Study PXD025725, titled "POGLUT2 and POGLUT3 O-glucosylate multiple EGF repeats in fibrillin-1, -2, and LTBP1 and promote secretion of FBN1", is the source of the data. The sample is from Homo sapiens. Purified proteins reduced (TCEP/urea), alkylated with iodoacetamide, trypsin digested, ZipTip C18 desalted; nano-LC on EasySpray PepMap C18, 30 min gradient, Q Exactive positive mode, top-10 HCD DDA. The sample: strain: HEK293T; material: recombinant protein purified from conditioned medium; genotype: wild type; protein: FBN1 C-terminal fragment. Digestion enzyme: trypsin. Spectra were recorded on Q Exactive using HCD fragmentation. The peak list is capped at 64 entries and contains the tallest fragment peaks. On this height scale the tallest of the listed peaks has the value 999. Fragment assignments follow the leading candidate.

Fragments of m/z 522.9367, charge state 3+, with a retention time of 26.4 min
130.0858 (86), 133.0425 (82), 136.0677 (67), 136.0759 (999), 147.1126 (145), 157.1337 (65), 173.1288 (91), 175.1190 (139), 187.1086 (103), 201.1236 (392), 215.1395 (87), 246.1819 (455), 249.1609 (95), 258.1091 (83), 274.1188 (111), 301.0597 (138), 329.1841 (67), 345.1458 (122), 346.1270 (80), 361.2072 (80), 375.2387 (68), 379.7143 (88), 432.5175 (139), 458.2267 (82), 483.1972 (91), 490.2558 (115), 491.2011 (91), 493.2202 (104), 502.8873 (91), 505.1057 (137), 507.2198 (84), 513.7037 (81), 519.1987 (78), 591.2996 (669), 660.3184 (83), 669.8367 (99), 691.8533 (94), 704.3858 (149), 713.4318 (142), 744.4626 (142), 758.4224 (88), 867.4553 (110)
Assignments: 130.0858 (y1-NH3); 136.0759 (immonium Y); 147.1126 (y1); 173.1288 (a2); 201.1236 (b2); 215.1395 (int LT); 246.1819 (y2); 258.1091 (int QE); 329.1841 (b3); 346.1270 (int TED); 361.2072 (y3); 458.2267 (b4); 490.2558 (y4); 591.2996 (y5); 704.3858 (y6); 867.4553 (y7)
Rank 1: LSQELEYLTEDVK (prob. 99%)
Modified residues: none
Formula: C69H111N15O26
Theoretical neutral mass: 1565.7825 Da
Error: +3.7 ppm
Explained intensity: 58%
Bond coverage: 10 of 12
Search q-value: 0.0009
Taxon: Homo sapiens
Measured neutral mass: 1565.788 Da